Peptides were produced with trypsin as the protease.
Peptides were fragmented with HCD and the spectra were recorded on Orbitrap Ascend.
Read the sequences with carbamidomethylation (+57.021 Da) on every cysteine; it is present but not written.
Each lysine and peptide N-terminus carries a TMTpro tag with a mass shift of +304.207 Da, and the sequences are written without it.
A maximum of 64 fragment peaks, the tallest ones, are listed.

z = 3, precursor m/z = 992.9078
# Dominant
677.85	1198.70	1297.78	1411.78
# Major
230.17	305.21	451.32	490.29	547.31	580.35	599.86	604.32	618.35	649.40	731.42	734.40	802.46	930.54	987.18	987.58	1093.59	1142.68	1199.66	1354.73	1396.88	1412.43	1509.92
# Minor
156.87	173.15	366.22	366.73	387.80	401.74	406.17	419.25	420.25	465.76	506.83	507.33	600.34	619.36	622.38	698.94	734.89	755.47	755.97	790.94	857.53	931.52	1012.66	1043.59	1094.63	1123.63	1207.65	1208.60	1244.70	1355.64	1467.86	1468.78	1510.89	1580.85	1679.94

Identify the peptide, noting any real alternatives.
NAQLAQYNFILVVGEKEK [99%]

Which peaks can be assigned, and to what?
ion	m/z
y5	1198.70
y6	1297.78
b3	618.35
b6	930.54
b5	802.46
b4	731.42
y1	451.32
y2	580.35
y5^2+	599.86
y6^2+	649.40
y8	1509.92
b9	1354.73
y7	1396.88
cleaved tag	305.21
b7	1093.59
b2	490.29
b1	419.25
b8	1207.65
b11	1580.85
y7^2+	698.94
y3	1012.66
b12	1679.94
y8^2+ isotope	755.97
y8^2+	755.47
y3^2+ isotope	507.33
y3^2+	506.83
b3-H2O	600.34

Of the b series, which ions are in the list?
b1, b2, b3, b4, b5, b6, b7, b8, b9, b11 and b12.

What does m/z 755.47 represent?
m/z 755.47, ion y8^2+, the last 8 residues (LVVGEKEK), charge 2+.

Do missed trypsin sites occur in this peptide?
1 skipped, after K16.